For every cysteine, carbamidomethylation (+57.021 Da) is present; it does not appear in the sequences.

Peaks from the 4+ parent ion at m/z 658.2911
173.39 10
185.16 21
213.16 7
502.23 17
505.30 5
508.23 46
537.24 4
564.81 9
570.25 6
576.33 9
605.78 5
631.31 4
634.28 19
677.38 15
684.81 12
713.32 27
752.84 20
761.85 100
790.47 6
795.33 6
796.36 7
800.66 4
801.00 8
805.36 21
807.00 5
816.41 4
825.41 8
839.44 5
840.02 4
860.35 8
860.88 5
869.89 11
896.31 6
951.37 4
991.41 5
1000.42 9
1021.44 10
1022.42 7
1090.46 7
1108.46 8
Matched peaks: -
Best hit: unidentified

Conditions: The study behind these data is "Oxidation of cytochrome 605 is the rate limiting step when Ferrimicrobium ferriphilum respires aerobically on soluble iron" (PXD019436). Species: Ferrimicrobium acidiphilum DSM 19497. Sample details: run type: fraction series; strain: DSM 19497; material: cells; fraction: basic reverse phase fraction 07. Enzyme used for proteolysis: trypsin. Instrument: Orbitrap Fusion, HCD.